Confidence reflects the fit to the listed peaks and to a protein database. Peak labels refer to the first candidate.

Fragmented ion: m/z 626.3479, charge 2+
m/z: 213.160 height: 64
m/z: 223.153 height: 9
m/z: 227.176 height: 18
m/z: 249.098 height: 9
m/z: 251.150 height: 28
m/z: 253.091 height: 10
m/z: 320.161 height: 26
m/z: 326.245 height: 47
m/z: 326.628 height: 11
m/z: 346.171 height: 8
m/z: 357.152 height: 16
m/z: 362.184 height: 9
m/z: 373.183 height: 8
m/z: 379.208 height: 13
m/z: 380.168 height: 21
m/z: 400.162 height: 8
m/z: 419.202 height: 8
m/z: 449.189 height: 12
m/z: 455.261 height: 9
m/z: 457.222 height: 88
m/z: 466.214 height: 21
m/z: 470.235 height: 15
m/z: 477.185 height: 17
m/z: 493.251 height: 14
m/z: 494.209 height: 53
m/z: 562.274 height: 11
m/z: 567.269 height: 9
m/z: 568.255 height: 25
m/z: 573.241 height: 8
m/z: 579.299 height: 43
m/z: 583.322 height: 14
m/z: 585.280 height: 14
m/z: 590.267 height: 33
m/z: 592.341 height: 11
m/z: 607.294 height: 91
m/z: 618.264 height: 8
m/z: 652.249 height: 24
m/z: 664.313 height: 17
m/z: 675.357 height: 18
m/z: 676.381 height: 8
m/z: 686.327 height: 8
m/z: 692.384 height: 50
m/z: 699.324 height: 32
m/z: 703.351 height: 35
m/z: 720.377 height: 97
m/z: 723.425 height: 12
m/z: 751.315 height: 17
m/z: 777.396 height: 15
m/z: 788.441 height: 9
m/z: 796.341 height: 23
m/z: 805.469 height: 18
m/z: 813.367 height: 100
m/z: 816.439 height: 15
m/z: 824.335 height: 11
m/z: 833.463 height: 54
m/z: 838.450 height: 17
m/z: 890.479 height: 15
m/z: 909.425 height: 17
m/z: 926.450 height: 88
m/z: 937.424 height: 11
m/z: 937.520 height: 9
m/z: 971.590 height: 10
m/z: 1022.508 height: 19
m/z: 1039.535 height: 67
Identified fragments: 320.161 -> y3 +LGM; 457.222 -> y4 +H; 585.280 -> y5 +Q; 699.324 -> y6 +N; 813.367 -> y7 +N; 926.450 -> y8 +L; 1039.535 -> y9 +L; 213.160 -> b2 +VL; 326.245 -> b3 +L; 568.255 -> y5-NH3; 796.341 -> y7-NH3; 909.425 -> y8-NH3; 1022.508 -> y9-NH3; 357.152 -> NNQ internal; 379.208 -> QHL internal; 380.168 -> NQH internal; 455.261 -> LLNN internal; 470.235 -> LNNQ internal; 493.251 -> NQHL internal; 494.209 -> NNQH internal
Assignment: VLLLNNQHLGM
Estimated confidence: 99%
Not ruled out: none in contention
Modified residues: none
Formula: C55H94N16O15S
Precursor error: +0.6 ppm
Termini: one end was not made by the enzyme

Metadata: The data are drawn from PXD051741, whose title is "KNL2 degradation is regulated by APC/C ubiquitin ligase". Sample: Arabidopsis thaliana. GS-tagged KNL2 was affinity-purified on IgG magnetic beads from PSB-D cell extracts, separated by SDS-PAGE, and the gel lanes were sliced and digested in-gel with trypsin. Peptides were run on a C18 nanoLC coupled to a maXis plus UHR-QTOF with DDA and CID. The sample: extract: IgG bead affinity purification, in-gel tryptic digest. Enzyme: trypsin. Instrument = maXis.